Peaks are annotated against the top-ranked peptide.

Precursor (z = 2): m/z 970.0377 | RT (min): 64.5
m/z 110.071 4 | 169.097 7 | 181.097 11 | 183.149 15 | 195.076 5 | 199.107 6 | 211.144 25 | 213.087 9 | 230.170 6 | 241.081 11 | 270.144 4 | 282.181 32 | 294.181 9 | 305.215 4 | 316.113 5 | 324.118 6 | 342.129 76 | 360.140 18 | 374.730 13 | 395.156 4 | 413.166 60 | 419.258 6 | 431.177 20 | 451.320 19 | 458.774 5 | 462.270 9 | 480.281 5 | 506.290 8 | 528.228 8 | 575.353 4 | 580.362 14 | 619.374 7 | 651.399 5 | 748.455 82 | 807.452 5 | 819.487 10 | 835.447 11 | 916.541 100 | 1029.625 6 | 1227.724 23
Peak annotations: {"y1": 451.320, "y2": 580.362, "y3": 651.399, "y4": 748.455, "y5": 819.487, "y6": 916.541, "y7": 1029.625, "y9": 1227.724, "b3": 360.140, "b4": 431.177, "b5": 528.228, "b2-H2O": 241.081, "b3-H2O": 342.129, "b4-H2O": 413.166, "int AP": 169.097, "int PT-H2O": 181.097, "int PL-CO": 183.149, "int PT": 199.107, "int PL": 211.144, "int TAP": 270.144, "int APL": 282.181, "int PLAPT": 480.281, "intact tag": 305.215}
Best candidate: [Acetyl]-SETAPLAPTIPAPAEK[TMTpro]
Conf.: 99%
Mods: acetylation on the N-terminus and a TMTpro tag on K16 | Elemental formula: C81[13C]7H144N18[15N]2O28 | Monoisotopic mass: 1938.0634 Da | Intensity explained: 83% | Bond coverage: 11 of 15 | Protein match: Histone H1.3 (H1-3, P16402) | Location: 2-17 | Organism: Homo sapiens | Order taken from the database: S1-T3, L6-A7, P8-T9

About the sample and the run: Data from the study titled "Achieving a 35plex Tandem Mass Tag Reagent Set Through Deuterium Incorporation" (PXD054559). Species: Homo sapiens. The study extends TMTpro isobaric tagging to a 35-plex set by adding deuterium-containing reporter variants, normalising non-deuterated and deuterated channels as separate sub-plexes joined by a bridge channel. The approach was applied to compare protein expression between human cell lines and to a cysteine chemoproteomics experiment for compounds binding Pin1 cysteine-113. The sample: material: cells. Digestion of the proteins employed trypsin. Fragmentation method: HCD.